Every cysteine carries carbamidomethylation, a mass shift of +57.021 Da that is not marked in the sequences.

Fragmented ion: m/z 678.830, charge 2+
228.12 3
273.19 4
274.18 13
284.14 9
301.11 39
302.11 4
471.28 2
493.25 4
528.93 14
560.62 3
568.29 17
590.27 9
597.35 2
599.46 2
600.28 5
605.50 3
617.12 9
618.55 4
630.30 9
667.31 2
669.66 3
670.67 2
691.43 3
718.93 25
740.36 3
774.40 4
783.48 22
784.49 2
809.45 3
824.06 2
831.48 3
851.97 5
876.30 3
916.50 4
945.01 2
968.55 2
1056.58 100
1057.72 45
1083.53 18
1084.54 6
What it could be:
  YHPQVDLDDVR (99%)
PTMs: none | Elemental formula: C59H89N17O20 | Calculated monoisotopic mass: 1355.6470 Da | Matched intensity: 66% | Backbone bonds with an ion: 5 of 10 | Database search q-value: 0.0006 | Measured neutral mass: 1355.645 Da
Annotation: y2 +VR = 274.18 | y5 +LDD = 617.12 | y7 +VD = 831.48 | y9 +PQ = 1056.58 | y9++ = 528.93 | b2 +YH = 301.11 | b6 = 740.36 | b8 +LD = 968.55 | b9 +D = 1083.53 | y5-H2O = 599.46 | y5-NH3 = 600.28 | b2-NH3 = 284.14 | a2 = 273.19 | y9 iso1 = 1057.72 | b9 iso1 = 1084.54

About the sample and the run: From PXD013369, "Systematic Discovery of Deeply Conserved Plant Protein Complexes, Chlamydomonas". Material from Chlamydomonas reinhardtii was analysed. Conditions of this sample: run type: fraction series; strain: UTEX 2337 (cell wall-less); material: whole cells; extract: nuclear extract (CelLytic PN kit); method: size exclusion fractionation (BioSep-SEC-s4000), Orbitrap Fusion; fraction: 27. Digestion protease: trypsin. Fragment tolerance: 0.5 m/z.